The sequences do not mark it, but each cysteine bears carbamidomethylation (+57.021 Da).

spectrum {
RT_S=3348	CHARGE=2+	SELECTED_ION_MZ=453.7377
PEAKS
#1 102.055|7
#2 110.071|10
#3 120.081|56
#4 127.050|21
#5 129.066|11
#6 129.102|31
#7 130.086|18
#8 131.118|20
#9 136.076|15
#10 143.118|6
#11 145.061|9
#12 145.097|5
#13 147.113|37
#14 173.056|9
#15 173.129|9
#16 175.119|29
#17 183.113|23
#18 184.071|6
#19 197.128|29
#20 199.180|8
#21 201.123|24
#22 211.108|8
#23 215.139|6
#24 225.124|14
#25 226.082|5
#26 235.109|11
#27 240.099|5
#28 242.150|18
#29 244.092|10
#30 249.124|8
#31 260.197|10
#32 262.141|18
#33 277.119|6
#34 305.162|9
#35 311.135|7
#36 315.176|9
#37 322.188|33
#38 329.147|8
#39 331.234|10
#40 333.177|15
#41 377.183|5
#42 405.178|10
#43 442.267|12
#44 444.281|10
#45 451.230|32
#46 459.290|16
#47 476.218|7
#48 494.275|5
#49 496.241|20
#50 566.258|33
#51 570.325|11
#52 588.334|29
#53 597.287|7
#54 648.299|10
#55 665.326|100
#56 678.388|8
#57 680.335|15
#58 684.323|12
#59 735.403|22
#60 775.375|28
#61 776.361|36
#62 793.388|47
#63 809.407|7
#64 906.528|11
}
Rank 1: IQVDEFR
Confidence: 0.98
Formula: C40H63N11O13
Calculated mass: 905.4607 Da
Precursor error: +0.2 ppm
Explained intensity: 43%
Cleavages seen: 6 of 6
Observed mass: 905.461 Da
Order not fixed by the main ion series: none
Ions assigned: y1 (175.119) | y2 (322.188) | y3 (451.230) | y4 (566.258) | y5 (665.326) | y6 (793.388) | b2 (242.150) | y2-NH3 (305.162) | y5-NH3 (648.299) | y6-H2O (775.375) | y6-NH3 (776.361) | b2-NH3 (225.124) | internal EF-CO (249.124) | internal EF (277.119) | E immonium (102.055) | F immonium (120.081)

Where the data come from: Sample conditions: organism: Cuerna striata; material: spermatostyles (pooled from several males); extract: SDS-PAGE gel slice, in-gel tryptic digest; fraction: gel slice 2. Enzyme: trypsin. Tandem mass spectra were obtained on Orbitrap Fusion Lumos.